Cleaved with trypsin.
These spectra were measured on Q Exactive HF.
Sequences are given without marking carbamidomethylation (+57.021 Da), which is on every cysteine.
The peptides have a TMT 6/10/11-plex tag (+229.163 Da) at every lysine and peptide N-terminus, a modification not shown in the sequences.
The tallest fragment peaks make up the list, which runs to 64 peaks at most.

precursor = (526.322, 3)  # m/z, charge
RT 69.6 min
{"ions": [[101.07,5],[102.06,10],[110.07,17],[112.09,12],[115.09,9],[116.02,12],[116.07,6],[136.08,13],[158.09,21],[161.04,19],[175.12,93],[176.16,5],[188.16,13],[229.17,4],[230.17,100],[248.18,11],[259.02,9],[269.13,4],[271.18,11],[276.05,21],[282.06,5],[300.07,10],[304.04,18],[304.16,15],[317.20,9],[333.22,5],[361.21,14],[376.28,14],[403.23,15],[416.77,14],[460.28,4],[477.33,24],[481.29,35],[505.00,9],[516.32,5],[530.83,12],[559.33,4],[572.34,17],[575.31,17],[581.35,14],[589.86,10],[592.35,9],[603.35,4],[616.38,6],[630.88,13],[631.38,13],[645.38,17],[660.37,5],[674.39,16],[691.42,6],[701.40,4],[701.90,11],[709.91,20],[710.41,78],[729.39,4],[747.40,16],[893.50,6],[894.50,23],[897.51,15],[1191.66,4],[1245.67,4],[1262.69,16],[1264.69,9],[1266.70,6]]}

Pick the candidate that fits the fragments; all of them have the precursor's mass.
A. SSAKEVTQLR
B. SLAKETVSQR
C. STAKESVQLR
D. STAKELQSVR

A, i.e. SSAKEVTQLR.

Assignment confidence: confident, 99%
Explained peaks: 175.12 is y1 +R, 616.38 is y5, 630.88 is y9^2, 317.20 is b1 +S, 416.77 is b4^2 +SAK, 481.29 is b5^2 +E, 530.83 is b6^2 +V, 581.35 is b7^2 +T, 645.38 is b8^2 +Q, 158.09 is y1-17, 271.18 is y2-17, 572.34 is b7-18^2, 101.07 is Q immonium, 102.06 is E immonium, 112.09 is R-17 immonium, 230.17 is whole tag, 631.38 is y9^2 M+1